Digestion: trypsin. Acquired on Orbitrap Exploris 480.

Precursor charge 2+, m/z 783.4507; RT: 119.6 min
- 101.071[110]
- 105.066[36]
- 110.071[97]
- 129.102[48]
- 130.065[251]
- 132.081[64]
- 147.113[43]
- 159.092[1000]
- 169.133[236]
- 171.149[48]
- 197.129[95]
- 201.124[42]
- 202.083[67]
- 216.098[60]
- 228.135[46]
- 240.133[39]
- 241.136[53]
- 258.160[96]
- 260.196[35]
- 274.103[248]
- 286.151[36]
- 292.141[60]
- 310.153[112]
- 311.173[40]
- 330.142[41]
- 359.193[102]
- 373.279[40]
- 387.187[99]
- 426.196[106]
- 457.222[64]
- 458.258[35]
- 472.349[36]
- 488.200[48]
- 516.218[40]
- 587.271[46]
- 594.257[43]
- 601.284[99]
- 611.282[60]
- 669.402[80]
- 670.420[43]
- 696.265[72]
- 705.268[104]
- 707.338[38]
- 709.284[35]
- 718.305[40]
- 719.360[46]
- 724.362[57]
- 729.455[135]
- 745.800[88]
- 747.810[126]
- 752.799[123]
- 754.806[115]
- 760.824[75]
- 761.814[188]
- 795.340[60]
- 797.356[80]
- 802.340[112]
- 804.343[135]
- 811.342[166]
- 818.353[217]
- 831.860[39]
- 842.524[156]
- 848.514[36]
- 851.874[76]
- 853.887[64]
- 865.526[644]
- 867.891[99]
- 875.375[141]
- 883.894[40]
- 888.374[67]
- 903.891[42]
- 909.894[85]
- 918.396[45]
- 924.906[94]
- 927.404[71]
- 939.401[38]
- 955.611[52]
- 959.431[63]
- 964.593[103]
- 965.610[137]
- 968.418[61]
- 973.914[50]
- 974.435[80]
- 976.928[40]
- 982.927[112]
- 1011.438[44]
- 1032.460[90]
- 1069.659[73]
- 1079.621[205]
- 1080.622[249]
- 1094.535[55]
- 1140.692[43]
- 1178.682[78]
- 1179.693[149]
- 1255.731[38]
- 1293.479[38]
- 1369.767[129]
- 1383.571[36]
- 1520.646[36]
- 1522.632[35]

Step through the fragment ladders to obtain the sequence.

Given a precursor m/z of 783.4507 and a charge of 2+, the neutral mass equals 1564.887 Da.

In the y series, reading runs from the C-terminus and begins at water plus a proton (19.018):
y1 147.113: +128.095 = K
y2 260.196: +113.083 = L/I
y3 373.279: +113.083 = L/I
y4 472.349: +99.070 = V
y(n) 729.455: +257.106 = a gap consistent with A + W, or E + Q
y(n) 842.524: +113.069 = L/I
y(n) 955.611: +113.087 = L/I
y(n) 1069.659: +114.048 = N
y(n) 1140.692: +71.033 = A
y(n) 1255.731: +115.039 = D
y(n) 1369.767: +114.036 = N
MH+ minus the last y ion: 196.13 = a gap consistent with P + V

b ladder from the N-terminus, baseline proton = 1.007:
b2 197.129: +196.122 = a gap consistent with P + V
b3 311.173: +114.044 = N
b4 426.196: +115.023 = D
b6 611.282: +185.086 = a gap consistent with A + N, or G + Q
b7 724.362: +113.080 = L/I
b(n) 1094.535: +370.173 = a stretch that the mass alone does not identify

That gives [196.122 Da]NDANLL[257.106 Da]VLLK; these steps do not settle the rest. I and L are not distinguished.

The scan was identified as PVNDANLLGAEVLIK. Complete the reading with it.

Gap 196.122 -> PV (196.121)
Gap 257.106 -> GAE (257.101)
Calculated mass 1564.882 Da; observed 1564.887 Da.

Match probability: 99%
Peak annotations: a(2) at 169.133, y(8) at 842.524, y(7) at 729.455, y(13) at 1369.767, b(4) at 426.196, b(2) at 197.129, y(10) at 1069.659, b(6) at 611.282, b(7) at 724.362, b(11) at 1094.535, y(9) at 955.611, y(1)-H2O at 129.102, b(6)-NH3 at 594.257, y(11) at 1140.692, y(1) at 147.113, b(3) at 311.173, y(3) at 373.279, y(12) at 1255.731, b(7)-NH3 at 707.338, y(4) at 472.349, y(2) at 260.196